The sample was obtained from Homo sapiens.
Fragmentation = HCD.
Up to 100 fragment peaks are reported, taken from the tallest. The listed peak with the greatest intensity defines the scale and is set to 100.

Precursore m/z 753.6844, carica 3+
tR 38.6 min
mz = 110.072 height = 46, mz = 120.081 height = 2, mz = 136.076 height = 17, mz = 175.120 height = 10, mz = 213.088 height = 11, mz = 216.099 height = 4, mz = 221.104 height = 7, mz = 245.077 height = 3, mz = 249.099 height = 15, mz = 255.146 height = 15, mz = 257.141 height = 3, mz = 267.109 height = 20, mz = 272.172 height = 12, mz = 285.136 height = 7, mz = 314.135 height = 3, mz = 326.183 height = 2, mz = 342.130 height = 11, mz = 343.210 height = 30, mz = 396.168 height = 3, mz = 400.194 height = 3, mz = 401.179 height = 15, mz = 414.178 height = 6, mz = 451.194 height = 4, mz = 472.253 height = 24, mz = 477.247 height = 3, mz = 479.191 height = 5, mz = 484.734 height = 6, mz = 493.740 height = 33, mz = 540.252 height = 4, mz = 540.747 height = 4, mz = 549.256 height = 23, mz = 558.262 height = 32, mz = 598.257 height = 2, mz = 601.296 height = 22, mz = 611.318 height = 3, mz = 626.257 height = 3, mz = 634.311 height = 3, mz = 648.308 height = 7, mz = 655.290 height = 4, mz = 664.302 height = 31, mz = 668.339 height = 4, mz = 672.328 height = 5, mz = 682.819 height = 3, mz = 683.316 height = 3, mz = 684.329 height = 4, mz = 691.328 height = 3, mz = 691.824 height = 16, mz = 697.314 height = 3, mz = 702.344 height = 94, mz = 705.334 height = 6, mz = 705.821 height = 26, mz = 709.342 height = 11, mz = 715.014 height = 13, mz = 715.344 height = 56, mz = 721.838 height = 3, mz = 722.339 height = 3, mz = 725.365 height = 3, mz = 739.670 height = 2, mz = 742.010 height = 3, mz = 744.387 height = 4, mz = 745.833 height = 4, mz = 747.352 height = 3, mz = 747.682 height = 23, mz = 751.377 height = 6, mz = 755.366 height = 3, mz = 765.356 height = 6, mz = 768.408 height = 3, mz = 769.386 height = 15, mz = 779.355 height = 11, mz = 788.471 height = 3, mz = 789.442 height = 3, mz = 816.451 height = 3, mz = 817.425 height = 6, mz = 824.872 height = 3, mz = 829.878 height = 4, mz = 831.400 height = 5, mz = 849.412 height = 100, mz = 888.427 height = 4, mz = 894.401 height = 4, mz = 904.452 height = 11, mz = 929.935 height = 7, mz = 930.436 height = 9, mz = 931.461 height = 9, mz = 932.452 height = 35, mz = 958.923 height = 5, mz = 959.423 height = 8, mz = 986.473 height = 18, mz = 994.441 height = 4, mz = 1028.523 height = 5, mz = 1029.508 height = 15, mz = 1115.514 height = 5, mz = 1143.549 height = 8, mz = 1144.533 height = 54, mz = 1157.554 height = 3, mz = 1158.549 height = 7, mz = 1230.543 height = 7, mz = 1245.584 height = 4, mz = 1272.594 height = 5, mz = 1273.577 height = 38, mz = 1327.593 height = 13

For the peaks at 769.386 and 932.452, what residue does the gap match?
The residue matching the gap of 163.066 is tyrosine (Y), residue mass 163.063.

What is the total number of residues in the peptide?
The peptide has 19 residues.

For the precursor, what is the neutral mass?
With 1.00728 as the proton mass, (m/z − 1.00728) × 3 = 2258.031 Da.

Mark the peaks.
y7 849.412, y6 702.344, y18^3 715.344, b10 1144.533, H immonium 110.072, b11 1273.577, b8 932.452, y8^2 493.740, y9^2 558.262, y11^2 664.302, y3 343.210, b12^2 705.821, y4 472.253, y9-H2O^2 549.256, parent-H2O^3 747.682, y5 601.296, internal-EH 267.109, y8 986.473, Y immonium 136.076, b7 769.386, b9 1029.508, y2-NH3 255.146, b3 401.179, internal-EH-H2O 249.099, y11 1327.593, y2 272.172, internal-PDE 342.130, a8 904.452, b13^2 779.355, internal-PD 213.088, y1 175.120, y16^2 isotope 930.436, b16^2 isotope 959.423, y16^2 929.935, internal-HF 285.136, y10 1230.543, y8-H2O^2 484.734, b7-H2O 751.377, internal-EHF 414.178, b16^2 958.923, y9 1115.514, internal-PDEH 479.191, y17^3 672.328, y7-H2O 831.400, y6-H2O 684.329, y12^2 745.833, y11-H2O^2 655.290, a11 1245.584, b17^2 994.441, b14^2 829.878, b15^2 894.401, b6 668.339, internal-HF-CO 257.141, b2 245.077, b5 611.318, internal-EHF-H2O 396.168, internal-PDEHF 626.257, y14^2 824.872, b12-NH3^2 697.314, F immonium 120.081, y3-NH3 326.183

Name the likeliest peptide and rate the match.
#1 DQ[Deamidated]RPLGTYPDEHFTEEAPR	near certain